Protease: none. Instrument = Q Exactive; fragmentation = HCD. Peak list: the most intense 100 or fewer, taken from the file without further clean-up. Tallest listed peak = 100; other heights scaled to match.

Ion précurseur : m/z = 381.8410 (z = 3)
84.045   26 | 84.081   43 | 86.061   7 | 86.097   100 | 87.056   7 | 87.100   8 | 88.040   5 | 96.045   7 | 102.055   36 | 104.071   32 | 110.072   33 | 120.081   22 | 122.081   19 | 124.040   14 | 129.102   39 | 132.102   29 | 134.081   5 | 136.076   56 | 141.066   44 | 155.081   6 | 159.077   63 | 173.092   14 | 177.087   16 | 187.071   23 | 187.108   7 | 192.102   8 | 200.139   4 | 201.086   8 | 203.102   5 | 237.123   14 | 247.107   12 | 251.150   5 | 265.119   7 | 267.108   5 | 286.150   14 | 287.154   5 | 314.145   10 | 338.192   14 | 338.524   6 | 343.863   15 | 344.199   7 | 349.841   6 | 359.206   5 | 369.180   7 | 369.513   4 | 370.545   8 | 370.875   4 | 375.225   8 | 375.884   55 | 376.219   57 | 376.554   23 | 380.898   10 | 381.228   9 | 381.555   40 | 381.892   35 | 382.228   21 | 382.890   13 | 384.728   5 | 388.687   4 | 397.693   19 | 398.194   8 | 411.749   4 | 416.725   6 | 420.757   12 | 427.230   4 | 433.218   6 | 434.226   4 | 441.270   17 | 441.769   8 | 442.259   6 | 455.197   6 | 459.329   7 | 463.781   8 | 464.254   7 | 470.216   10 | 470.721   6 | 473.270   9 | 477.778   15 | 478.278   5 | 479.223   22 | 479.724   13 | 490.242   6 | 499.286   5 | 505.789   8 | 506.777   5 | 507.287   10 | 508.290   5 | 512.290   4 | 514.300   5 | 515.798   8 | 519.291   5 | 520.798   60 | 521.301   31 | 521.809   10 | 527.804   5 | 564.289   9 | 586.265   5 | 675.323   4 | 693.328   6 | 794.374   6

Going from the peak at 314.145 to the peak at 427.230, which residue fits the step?
Subtraction gives 113.085, which matches the residue mass of leucine or isoleucine (L/I) (113.084).

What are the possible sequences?
GEYTEHLHSA
Conf.: secure
Lower-ranked matches: none found

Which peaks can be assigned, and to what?
84.045 is imm E-H2O, 86.097 is imm L/I, 87.100 is imm L/I isotope, 102.055 is imm E, 110.072 is imm H, 136.076 is imm Y, 159.077 is a2, 177.087 is y2, 187.071 is b2, 314.145 is y3, 388.687 is y7-H2O^2, 397.693 is y7^2, 398.194 is y7^2 isotope, 427.230 is y4, 470.216 is y8-H2O^2, 470.721 is y8-H2O^2 isotope, 479.223 is y8^2, 479.724 is y8^2 isotope, 564.289 is y5, 675.323 is y6-H2O, 693.328 is y6, 794.374 is y7

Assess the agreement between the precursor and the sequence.
With a calculated m/z of 381.8404, the error comes to +1.7 ppm.

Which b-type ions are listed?
b2.

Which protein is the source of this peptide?
Transcription factor CP2-like protein 1 (TFCP2L1, Q9NZI6), residues 202 to 211 (other genes whose proteins hold it: 1).